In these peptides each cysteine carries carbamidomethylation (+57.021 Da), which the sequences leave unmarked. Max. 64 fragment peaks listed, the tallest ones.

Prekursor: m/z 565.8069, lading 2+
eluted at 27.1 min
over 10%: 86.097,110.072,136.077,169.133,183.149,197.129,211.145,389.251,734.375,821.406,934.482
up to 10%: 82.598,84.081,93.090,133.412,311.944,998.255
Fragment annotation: 389.251 y3, 734.375 y6, 821.406 y7, 934.482 y8, 197.129 b2, 169.133 a2, 183.149 PI-CO internal, 211.145 PI internal, 86.097 imm. L/I
ID: VPISTEDLTR
How sure: probable
Next best: none
PTMs: none
Theoretical neutral mass: 1129.5979 Da
Mass error: +1.2 ppm
Intensity explained: 81%
Backbone bonds with an ion: 4 of 9
Protein match: Mitochondrial-processing peptidase subunit alpha (SMACR_00087, A0A8S8ZDQ6)
Residues: 321-330
Measured neutral mass: 1129.599 Da
Order not fixed by the main ion series: V1-P2, T5-D7, L8-R10

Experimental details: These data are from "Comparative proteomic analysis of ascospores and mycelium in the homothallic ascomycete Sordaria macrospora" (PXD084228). Source species: Sordaria macrospora. Digestion: trypsin. Peptides were fragmented with HCD and the spectra were recorded on Q Exactive HF.